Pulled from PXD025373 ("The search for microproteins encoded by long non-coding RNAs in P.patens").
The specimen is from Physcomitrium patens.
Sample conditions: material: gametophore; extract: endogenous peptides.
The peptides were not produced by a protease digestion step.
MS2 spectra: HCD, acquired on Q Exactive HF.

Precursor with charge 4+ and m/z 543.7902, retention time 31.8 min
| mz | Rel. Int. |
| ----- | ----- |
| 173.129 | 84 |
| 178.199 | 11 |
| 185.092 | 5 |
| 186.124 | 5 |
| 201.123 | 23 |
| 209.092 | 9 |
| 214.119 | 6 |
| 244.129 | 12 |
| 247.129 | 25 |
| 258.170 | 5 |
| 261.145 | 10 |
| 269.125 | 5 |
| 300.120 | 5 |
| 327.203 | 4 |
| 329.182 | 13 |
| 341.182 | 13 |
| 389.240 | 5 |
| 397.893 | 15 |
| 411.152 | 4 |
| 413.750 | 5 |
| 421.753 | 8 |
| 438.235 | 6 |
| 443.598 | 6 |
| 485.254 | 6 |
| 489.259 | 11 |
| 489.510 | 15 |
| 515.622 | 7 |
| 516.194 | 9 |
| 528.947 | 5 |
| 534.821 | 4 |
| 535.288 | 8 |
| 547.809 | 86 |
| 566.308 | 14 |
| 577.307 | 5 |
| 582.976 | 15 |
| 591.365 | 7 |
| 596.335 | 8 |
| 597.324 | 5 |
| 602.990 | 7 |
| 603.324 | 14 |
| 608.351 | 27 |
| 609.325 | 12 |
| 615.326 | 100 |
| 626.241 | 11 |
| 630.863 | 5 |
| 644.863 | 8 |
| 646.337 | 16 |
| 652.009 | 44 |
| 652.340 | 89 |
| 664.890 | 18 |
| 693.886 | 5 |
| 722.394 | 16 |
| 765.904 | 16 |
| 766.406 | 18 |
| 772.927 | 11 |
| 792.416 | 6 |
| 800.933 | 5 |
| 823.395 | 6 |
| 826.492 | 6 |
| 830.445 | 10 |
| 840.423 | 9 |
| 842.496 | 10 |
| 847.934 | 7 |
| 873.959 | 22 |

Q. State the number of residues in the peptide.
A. 20 residues in total.

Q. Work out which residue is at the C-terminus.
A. The residue is glutamate (E).

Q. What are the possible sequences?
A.
#1 SIQPSDTDLGSKTPKEVKIE	very high

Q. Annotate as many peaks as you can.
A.
173.129 → a2
201.123 → b2
261.145 → y2
300.120 → int. PSD
327.203 → int. KTP
329.182 → b3
389.240 → y3
421.753 → y7(2+)
443.598 → y12(3+)
515.622 → y14(3+)
516.194 → int. PSDTD
582.976 → y16(3+)
608.351 → y11(2+)
615.326 → y17(3+)
664.890 → y12(2+)
772.927 → y14(2+)
830.445 → y15(2+)
842.496 → y7
873.959 → y16(2+)

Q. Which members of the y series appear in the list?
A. y2, y3, y7, y11, y12, y14, y15, y16 and y17.